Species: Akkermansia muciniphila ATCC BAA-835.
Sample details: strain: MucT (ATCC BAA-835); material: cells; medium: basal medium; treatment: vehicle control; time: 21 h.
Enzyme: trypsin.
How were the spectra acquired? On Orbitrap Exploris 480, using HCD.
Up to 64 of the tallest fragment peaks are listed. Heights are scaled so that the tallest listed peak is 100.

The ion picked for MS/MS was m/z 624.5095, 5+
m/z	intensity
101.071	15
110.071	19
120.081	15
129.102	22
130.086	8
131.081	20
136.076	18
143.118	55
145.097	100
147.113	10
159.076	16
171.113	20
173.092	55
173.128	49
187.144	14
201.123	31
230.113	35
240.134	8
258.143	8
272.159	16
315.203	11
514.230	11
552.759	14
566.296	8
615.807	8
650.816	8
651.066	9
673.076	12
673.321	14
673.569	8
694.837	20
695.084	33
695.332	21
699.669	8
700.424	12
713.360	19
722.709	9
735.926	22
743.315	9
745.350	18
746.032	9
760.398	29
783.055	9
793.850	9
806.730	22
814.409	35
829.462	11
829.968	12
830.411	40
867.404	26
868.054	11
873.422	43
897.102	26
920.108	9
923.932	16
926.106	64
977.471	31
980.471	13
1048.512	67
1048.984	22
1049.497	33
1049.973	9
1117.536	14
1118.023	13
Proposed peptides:
* TAGLSAEAALHHLLFTHEDVGRYDTCYK (99%)
Mods: none
Chemical formula: C138H208N38O43S
Bonds covered: 17 of 27
Taxon: Akkermansia muciniphila
Stretches of unproven order: T1-A2, L14-F15, H17-D19, V20-D24, T25-Y27
What each peak is: imm H (110.071); imm F (120.081); y(1)-H2O (129.102); y(1)-NH3 (130.086); int SA-CO (131.081); imm Y (136.076); int GL-CO (143.118); a(2) (145.097); y(1) (147.113); int SA (159.076); int GL (171.113); b(2) (173.092); int LS-CO (173.128); int LS (201.123); b(3) (230.113); int GLS-H2O (240.134); int GLS (258.143); int LSA (272.159); y(4) (514.230); y(9)++ (552.759); y(17)+++ (699.669); y(12)++ (743.315); y(18)+++ (745.350); y(19)+++ (783.055); y(13)++ (793.850); y(20)+++ (806.730); y(21)+++ (830.411); y(22)+++ (873.422); y(23)+++ (897.102); y(15)++ (923.932); y(24)+++ (926.106); y(16)++ (980.471); b(20)-H2O++ (1048.512); y(17)++ (1048.984); y(18)++ (1117.536)